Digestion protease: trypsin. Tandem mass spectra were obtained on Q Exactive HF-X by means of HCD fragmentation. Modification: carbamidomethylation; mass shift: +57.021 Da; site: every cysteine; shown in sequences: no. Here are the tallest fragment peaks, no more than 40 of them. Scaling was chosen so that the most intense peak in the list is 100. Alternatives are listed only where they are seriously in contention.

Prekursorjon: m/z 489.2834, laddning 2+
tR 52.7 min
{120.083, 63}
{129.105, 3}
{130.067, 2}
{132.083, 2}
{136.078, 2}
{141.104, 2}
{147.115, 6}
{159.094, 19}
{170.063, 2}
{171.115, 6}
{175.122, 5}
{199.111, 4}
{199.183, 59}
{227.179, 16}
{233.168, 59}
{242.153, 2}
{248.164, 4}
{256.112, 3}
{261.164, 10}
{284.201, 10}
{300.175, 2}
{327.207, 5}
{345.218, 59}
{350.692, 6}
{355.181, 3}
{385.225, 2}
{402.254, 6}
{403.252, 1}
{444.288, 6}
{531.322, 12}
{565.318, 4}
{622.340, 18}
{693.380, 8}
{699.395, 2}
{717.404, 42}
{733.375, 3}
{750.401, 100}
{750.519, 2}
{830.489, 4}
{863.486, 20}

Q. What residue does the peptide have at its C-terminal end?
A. Lysine, K.

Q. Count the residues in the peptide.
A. Its length is 8 residues.

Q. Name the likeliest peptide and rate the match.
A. FLWSVPTK
ID confidence: 99%

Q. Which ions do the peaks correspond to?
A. 120.08 -> imm. F, 129.11 -> y1-H2O, 147.12 -> y1, 159.09 -> imm. W, 171.12 -> int(PT-CO), 199.11 -> int(PT), 233.17 -> a2, 248.16 -> y2, 261.16 -> b2, 300.18 -> int(LW), 327.21 -> y3-H2O, 345.22 -> y3, 350.69 -> y6-NH3++, 444.29 -> y4, 531.32 -> y5, 699.40 -> y6-H2O, 717.40 -> y6, 830.49 -> y7

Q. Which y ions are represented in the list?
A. y1, y2, y3, y4, y5, y6 and y7.

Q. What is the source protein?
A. Alpha/beta hydrolase (BTBSAS_10159, A0A1D2K056, Brochothrix thermosphacta), residues 264 to 271.